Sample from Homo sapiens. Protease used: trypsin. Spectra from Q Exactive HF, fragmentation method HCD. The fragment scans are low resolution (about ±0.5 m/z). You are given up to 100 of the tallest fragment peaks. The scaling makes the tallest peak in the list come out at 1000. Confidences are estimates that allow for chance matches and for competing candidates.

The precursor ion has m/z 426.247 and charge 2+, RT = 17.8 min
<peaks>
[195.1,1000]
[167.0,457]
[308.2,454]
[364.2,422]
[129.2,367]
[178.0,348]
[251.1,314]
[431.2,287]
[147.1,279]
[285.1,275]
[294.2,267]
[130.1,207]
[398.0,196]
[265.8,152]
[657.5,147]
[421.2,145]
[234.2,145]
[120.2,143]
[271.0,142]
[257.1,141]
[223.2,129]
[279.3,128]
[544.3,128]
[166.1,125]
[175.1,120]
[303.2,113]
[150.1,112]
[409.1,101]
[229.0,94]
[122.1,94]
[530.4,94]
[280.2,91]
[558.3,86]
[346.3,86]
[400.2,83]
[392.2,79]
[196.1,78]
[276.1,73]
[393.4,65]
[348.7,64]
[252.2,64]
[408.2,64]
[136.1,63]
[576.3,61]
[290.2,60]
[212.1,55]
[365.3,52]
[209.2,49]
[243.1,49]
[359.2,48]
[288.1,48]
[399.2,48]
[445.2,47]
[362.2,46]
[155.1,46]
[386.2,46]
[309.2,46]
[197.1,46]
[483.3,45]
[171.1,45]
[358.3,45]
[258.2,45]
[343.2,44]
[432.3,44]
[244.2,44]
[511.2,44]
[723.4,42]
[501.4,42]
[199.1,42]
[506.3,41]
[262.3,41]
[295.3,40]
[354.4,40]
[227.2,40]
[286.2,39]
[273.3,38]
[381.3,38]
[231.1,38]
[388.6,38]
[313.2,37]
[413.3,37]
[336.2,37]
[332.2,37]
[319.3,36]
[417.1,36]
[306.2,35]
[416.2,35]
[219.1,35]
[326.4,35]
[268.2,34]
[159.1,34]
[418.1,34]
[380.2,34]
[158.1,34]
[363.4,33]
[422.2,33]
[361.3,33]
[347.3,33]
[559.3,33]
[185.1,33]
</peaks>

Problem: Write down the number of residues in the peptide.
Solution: Residues: 7.

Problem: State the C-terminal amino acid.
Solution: K (lysine).

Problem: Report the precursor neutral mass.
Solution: 850.479 Da, from (m/z − 1.00728) × 2.

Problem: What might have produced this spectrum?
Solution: {"GHIIHFK": "almost certain"}

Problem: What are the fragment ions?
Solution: 129.2 [y1-H2O] | 147.1 [y1] | 167.0 [a2] | 195.1 [b2] | 290.2 [b3-H2O] | 294.2 [y2] | 308.2 [b3] | 421.2 [b4] | 422.2 [b4 isotope] | 431.2 [y3] | 432.3 [y3 isotope] | 530.4 [a5] | 544.3 [y4] | 558.3 [b5] | 559.3 [b5 isotope] | 657.5 [y5]